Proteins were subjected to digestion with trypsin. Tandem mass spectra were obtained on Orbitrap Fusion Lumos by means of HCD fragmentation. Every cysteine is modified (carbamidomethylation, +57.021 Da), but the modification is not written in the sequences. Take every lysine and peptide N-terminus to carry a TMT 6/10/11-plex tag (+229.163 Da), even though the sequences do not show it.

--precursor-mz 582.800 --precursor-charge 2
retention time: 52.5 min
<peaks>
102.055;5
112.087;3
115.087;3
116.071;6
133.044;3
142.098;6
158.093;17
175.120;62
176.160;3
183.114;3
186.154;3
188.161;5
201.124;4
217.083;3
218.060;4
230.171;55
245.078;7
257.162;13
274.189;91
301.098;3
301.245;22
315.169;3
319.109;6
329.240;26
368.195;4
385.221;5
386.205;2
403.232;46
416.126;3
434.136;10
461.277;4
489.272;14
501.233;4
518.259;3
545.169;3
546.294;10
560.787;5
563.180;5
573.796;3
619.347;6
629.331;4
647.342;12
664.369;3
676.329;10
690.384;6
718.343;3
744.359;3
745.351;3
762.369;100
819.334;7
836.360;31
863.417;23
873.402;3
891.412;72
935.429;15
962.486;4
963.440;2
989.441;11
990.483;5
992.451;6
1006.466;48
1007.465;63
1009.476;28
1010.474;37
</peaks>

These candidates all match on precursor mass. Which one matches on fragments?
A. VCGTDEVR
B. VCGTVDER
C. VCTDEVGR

Select A (VCGTDEVR). Matched b and y ions: 13 for A, 9 for B and 6 for C.

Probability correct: 99%
Explained peaks: 762.369 (b_5) | 274.189 (y_2) | 891.412 (b_6) | 175.120 (y_1) | 230.171 (cleaved tag) | 403.232 (y_3) | 836.360 (y_7) | 329.240 (b_1) | 863.417 (a_6) | 301.245 (a_1) | 158.093 (y_1-NH3) | 489.272 (b_2) | 257.162 (y_2-NH3) | 647.342 (b_4) | 434.136 (int. CGTD) | 546.294 (b_3) | 676.329 (y_6) | 245.078 (int. DE) | 819.334 (y_7-NH3) | 619.347 (a_4) | 319.109 (int. CGT) | 385.221 (y_3-H2O) | 102.055 (imm E) | 990.483 (b_7) | 461.277 (a_2) | 962.486 (a_7) | 629.331 (b_4-H2O) | 218.060 (int. CG) | 501.233 (y_4-NH3) | 573.796 (p-H2O²⁺) | 133.044 (imm C(cam)) | 518.259 (y_4) | 217.083 (int. TD) | 301.098 (int. CGT-H2O) | 112.087 (imm R-NH3) | 744.359 (b_5-H2O) | 873.402 (b_6-H2O) | 386.205 (y_3-NH3)